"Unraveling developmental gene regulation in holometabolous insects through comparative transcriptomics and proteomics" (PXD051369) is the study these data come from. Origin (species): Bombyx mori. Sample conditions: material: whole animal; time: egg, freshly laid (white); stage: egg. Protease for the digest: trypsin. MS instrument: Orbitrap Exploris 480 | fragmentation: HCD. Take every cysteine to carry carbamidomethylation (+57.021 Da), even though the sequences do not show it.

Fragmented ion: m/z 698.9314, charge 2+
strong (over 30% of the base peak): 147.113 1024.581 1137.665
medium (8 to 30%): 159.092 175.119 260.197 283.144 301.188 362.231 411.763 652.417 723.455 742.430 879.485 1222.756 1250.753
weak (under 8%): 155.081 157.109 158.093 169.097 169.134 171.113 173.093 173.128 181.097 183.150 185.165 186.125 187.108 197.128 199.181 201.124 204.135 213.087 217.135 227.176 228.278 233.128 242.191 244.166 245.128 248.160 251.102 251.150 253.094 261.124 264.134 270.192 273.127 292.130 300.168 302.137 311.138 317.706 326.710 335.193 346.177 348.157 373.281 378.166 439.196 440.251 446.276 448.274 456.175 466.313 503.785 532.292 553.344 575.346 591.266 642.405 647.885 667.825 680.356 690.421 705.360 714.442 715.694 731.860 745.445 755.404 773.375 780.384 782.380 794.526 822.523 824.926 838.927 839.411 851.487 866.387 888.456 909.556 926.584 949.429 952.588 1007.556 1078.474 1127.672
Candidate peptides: {"RIPVSVAVSDIIK": "99%"}
Calculated mass: 1395.8449 Da; Explained intensity: 58%; Cleavages seen: 10 of 12; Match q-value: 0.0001; Protein match: G protein gamma domain-containing protein (A0A8R1WEP0); Position in protein: 26-38; Residues whose order the peaks leave open: R1-I2, P3-V4
Peak assignments: 147.113 is y1, 169.097 is int VS-H2O, 169.134 is int PV-CO, 171.113 is int VA, 187.108 is int VS, 197.128 is int PV, 199.181 is int II-CO, 227.176 is int II, 260.197 is y2, 270.192 is b2, 302.137 is int VSD, 317.706 is b6-H2O²⁺, 326.710 is b6²⁺, 362.231 is b7²⁺, 373.281 is y3, 411.763 is b8²⁺, 446.276 is b9-H2O²⁺, 466.313 is b4, 503.785 is b10-H2O²⁺, 553.344 is b5, 575.346 is y5, 652.417 is b6, 690.421 is precursor-NH3²⁺, 723.455 is b7, 745.445 is y7, 794.526 is a8, 822.523 is b8, 909.556 is b9, 1007.556 is b10-NH3, 1024.581 is b10, 1127.672 is y11, 1137.665 is b11, 1222.756 is y12-H2O, 1250.753 is b12